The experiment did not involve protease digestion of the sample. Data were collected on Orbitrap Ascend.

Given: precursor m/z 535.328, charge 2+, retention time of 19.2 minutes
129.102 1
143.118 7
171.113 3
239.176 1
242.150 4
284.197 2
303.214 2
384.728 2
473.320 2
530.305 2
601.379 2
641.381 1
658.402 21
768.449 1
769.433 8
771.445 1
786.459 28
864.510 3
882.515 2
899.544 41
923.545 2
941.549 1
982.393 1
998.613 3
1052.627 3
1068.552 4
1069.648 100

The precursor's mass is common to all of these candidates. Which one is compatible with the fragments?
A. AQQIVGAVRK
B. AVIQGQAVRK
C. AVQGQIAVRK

Candidate B, AVIQGQAVRK. The b and y ions that match come to 4 for A, 10 for B and 6 for C.

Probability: 99%
Matched peaks:
* 129.10 = y1-H2O
* 143.12 = a2
* 171.11 = b2
* 242.15 = internal-IQ
* 284.20 = b3
* 303.21 = y2
* 473.32 = y4
* 601.38 = y5
* 658.40 = y6
* 769.43 = y7-NH3
* 786.46 = y7
* 882.52 = y8-NH3
* 899.54 = y8
* 923.55 = b9
* 998.61 = y9
* 1069.65 = prec